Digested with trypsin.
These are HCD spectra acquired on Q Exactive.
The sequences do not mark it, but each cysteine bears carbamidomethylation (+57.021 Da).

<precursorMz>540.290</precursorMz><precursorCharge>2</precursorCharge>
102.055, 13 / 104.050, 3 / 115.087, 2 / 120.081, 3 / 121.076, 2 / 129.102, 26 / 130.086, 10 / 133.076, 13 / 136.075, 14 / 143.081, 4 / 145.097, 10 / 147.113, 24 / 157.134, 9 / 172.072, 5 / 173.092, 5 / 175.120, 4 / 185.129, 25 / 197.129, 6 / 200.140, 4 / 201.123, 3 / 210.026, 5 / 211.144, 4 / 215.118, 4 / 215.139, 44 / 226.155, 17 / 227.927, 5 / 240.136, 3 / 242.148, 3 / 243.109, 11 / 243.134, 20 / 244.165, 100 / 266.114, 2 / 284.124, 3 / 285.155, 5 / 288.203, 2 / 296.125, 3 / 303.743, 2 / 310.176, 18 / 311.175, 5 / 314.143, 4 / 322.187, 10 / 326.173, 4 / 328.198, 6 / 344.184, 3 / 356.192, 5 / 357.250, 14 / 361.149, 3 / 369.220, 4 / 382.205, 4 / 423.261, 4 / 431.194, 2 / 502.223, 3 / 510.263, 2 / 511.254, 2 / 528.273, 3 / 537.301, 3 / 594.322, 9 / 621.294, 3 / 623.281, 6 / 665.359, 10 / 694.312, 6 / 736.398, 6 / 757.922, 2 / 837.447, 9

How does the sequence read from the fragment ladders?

The neutral mass is 1078.565 Da for the 2+ precursor at m/z 540.290.

y ions read from the C-terminal end; the starting point is water plus a proton (19.018):
y1 147.113: +128.095 = K
y2 310.176: +163.063 = Y
y3 423.261: +113.085 = L/I
y4 537.301: +114.040 = N
y5 594.322: +57.021 = G
y6 665.359: +71.037 = A
y7 736.398: +71.039 = A
y8 837.447: +101.049 = T
From the last y ion to the intact peptide (MH+): 242.13 = a gap, perhaps E + L/I, or K + N

b series read N-terminus first; origin at a proton (1.007):
b2 243.134: +242.127 = a gap, perhaps E + L/I, or K + N
b3 344.184: +101.050 = T

What the steps support is {242.127}TAAGNLYK; they leave the rest open. Each L may be isoleucine.

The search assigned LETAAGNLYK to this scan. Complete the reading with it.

The gap of 242.127 is LE, calculated 242.127.
Whole peptide: calculated 1078.566 Da, measured 1078.565.

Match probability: 99%
Peak labels:
y1: 147.113
y2: 310.176
y3: 423.261
y4: 537.301
y5: 594.322
y6: 665.359
y7: 736.398
y8: 837.447
b2: 243.134
b3: 344.184
y1-H2O: 129.102
y1-NH3: 130.086
b3-H2O: 326.173
a2: 215.139
int AGN: 243.109
int GNL: 285.155
int AAGN: 314.143
int AGNL: 356.192
Imm-E: 102.055
Imm-Y: 136.075